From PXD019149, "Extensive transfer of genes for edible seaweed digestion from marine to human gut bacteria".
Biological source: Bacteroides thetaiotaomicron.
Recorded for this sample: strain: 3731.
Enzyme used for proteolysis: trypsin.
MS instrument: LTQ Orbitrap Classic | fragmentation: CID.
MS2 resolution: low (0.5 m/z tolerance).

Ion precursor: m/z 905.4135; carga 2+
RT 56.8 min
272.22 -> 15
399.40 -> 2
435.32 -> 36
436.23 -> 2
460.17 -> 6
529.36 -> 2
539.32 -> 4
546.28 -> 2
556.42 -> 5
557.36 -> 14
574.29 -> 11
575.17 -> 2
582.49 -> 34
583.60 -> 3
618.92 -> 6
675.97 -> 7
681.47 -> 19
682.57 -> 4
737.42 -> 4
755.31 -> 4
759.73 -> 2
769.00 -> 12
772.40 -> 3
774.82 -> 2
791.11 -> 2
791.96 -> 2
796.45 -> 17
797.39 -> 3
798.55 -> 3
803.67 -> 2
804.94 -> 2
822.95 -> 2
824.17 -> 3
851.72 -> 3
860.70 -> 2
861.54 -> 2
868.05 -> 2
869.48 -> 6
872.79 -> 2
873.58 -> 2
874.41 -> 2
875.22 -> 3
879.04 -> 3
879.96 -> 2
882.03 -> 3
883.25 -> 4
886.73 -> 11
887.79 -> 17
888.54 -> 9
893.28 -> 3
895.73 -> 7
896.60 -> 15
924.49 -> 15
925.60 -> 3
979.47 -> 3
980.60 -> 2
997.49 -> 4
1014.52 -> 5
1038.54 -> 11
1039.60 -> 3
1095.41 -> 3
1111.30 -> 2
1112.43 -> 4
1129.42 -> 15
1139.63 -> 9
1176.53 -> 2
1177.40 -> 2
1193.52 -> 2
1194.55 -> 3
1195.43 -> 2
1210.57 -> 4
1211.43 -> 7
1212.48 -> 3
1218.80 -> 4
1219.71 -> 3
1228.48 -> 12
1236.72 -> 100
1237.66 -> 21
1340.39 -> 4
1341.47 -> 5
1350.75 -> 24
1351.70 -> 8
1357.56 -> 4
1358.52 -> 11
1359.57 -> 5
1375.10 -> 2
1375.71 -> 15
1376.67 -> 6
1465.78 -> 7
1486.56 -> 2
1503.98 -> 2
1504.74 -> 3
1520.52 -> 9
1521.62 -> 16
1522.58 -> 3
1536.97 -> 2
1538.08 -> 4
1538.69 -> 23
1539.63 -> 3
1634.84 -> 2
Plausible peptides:
1. WSADNPTNQDVFYPR (0.99)
Formula: C81H112N22O26 | Precursor mass error: +0.4 ppm | Neutral mass: 1808.812 Da
Explained peaks: 1236.72 y10 | 435.32 y3 | 582.49 y4 | 1350.75 y11 | 1538.69 b13 | 1237.66 y10 isotope | 681.47 y5 | 796.45 y6 | 1521.62 b13-NH3 | 272.22 y2 | 896.60 precursor-H2O²⁺ | 1129.42 b10 | 924.49 y7 | 1375.71 b12 | 557.36 b5-NH3 | 769.00 y13²⁺ | 1228.48 b11 | 1038.54 y8 | 574.29 b5 | 1139.63 y9 | 1351.70 y11 isotope | 675.97 y11²⁺ | 1465.78 y12 | 1376.67 b12 isotope | 460.17 b4 | 618.92 y10²⁺ | 869.48 b8-NH3 | 556.42 b5-H2O | 1014.52 b9 | 682.57 y5 isotope | 755.31 b7-NH3 | 1357.56 b12-H2O | 997.49 b9-NH3 | 1210.57 b11-H2O | 1112.43 b10-NH3 | 925.60 y7 isotope | 772.40 b7 | 1539.63 b13 isotope | 583.60 y4 isotope | 797.39 y6 isotope | 1522.58 b13-NH3 isotope | 1039.60 y8 isotope | 546.28 a5 | 575.17 b5 isotope | 436.23 y3 isotope